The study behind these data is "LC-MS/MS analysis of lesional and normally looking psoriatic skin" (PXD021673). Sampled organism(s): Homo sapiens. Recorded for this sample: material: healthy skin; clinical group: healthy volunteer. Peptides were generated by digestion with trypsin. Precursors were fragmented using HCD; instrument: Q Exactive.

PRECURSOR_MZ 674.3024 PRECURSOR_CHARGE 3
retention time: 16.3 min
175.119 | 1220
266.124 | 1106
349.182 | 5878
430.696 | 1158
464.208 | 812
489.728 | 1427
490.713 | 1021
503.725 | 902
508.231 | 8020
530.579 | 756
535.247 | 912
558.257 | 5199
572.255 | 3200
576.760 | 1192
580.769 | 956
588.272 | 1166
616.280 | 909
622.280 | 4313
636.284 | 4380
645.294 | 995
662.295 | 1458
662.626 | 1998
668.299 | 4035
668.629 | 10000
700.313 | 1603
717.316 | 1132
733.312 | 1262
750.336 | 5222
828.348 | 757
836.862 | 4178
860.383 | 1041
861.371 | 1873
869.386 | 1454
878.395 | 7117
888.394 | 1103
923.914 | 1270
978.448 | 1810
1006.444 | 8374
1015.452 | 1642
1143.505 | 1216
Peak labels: 175.12: y1 | 349.18: y3 | 464.21: y4 | 535.25: y5 | 622.28: y6 | 750.34: y7 | 878.40: y8 | 1015.45: y9 | 508.23: y9++ | 576.76: y10++ | 717.32: y13++ | 888.39: y16++ | 923.91: y17++ | 616.28: y17+++ | 645.29: y18+++ | 588.27: b6 | 869.39: b9 | 1006.44: b10 | 503.73: b10++ | 1143.51: b11 | 572.26: b11++ | 636.28: b12++ | 700.31: b13++ | 836.86: b16++ | 733.31: y7-NH3 | 860.38: y8-H2O | 861.37: y8-NH3 | 430.70: y8-H2O++ | 828.35: b16-NH3++ | 978.45: a10 | 668.30: p-H2O+++ | 668.63: p-NH3+++ | 266.12: internal HQ
Best candidate: SSAGERHGSHHQQSADSSR
Posterior probability: 99%
Other candidates: nothing close
Elemental formula: C77H121N33O32
Monoisotopic mass: 2019.8855 Da
Precursor error: -0.1 ppm
Explained intensity: 88%
Bond coverage: 13 of 18
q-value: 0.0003
Protein: Filaggrin (FLG, P20930)
Species: Homo sapiens
Observed mass: 2019.885 Da